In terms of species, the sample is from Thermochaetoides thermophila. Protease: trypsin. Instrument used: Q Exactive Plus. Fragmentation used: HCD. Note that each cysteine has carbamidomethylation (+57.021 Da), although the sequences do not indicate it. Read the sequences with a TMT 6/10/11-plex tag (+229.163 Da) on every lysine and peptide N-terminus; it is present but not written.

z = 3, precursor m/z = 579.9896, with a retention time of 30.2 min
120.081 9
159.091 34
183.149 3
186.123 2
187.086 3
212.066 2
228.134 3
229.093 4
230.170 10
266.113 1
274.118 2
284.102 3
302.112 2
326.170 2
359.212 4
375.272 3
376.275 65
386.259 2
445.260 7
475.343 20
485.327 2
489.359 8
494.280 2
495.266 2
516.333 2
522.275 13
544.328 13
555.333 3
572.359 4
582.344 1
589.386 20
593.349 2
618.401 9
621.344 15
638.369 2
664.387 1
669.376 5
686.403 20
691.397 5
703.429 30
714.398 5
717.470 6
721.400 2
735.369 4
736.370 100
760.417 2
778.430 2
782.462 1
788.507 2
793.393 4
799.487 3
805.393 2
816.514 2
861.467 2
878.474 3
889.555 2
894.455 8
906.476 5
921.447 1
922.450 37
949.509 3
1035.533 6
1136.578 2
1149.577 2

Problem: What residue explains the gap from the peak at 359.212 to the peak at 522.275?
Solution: That is a gap of 163.063, so it matches tyrosine (Y) (residue mass 163.063).

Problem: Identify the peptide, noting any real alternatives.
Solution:
* EYVDWLNNVK, 0.99

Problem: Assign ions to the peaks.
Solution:
| m/z | ion |
|---|---|
| 159.091 | immonium W |
| 228.134 | int. LN |
| 229.093 | int. NN |
| 230.170 | whole tag |
| 274.118 | int. DW-CO |
| 302.112 | int. DW |
| 359.212 | b1 |
| 376.275 | y1 |
| 475.343 | y2 |
| 494.280 | a2 |
| 522.275 | b2 |
| 572.359 | y3-NH3 |
| 589.386 | y3 |
| 593.349 | a3 |
| 621.344 | b3 |
| 686.403 | y4-NH3 |
| 703.429 | y4 |
| 736.370 | b4 |
| 799.487 | y5-NH3 |
| 816.514 | y5 |
| 894.455 | a5 |
| 922.450 | b5 |
| 1035.533 | b6 |
| 1149.577 | b7 |

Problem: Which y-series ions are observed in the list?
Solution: y1, y2, y3, y4 and y5.

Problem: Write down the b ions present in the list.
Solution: b1, b2, b3, b4, b5, b6 and b7.

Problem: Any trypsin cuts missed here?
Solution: No missed sites.